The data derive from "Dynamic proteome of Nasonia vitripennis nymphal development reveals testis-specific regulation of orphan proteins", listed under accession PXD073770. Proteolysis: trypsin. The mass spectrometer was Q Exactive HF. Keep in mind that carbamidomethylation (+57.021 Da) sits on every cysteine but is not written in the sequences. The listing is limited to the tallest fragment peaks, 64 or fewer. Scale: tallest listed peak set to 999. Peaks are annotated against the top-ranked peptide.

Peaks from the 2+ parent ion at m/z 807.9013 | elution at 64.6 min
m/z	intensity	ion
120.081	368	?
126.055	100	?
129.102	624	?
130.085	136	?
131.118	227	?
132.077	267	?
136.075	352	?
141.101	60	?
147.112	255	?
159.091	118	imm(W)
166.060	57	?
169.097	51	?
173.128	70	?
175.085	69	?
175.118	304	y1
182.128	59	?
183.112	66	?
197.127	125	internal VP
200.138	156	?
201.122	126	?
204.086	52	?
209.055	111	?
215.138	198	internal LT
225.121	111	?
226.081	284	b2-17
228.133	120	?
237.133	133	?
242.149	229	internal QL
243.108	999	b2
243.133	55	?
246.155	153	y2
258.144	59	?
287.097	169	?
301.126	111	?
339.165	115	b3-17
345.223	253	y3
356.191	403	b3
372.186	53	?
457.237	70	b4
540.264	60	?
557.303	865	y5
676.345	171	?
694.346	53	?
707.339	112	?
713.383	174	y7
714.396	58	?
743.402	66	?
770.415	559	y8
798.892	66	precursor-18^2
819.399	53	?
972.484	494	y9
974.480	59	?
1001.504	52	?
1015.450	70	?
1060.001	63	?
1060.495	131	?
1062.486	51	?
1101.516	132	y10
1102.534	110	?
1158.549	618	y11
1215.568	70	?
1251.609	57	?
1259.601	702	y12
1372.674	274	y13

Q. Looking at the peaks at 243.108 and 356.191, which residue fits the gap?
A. Gap: 113.083 | Match: leucine or isoleucine (L/I) | Residue mass: 113.084

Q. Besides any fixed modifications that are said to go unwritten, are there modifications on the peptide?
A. Yes. What should be reported: oxidation on W7.

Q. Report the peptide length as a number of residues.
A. Residue count: 15.

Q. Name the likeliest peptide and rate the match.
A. NQLTGEW[+15.9949]GGVPDVAR, probability 90%

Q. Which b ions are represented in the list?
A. b2, b3 and b4.